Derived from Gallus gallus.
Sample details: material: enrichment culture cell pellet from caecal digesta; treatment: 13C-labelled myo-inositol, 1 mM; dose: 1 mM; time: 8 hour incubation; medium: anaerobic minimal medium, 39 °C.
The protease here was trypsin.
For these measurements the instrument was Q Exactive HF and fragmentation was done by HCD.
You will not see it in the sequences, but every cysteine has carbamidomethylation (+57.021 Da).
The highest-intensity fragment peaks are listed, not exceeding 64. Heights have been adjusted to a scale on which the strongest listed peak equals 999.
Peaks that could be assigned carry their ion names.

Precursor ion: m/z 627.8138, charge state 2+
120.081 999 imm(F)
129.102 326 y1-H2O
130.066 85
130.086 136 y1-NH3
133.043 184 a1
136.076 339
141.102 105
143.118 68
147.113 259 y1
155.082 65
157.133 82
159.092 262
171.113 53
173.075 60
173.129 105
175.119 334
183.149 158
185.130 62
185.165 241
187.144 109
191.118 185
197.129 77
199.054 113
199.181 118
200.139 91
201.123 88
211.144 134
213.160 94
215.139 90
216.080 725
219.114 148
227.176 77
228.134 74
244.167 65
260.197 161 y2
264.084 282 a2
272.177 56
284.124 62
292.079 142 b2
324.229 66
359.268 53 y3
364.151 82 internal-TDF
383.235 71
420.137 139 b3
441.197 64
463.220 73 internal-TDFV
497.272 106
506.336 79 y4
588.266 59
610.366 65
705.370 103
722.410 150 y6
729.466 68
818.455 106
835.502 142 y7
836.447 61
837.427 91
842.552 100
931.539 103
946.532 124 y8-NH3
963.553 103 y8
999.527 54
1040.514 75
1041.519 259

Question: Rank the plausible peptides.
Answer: CMQLTDFVLK
How sure: confident

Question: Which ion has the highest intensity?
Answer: m/z 120.081, ion imm(F), the immonium ion of phenylalanine.

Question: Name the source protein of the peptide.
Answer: Large ribosomal subunit protein eL14 (RPL14, A0A8V0Z4Q7), residues 63 to 72.

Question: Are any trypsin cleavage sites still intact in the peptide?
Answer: The peptide contains none.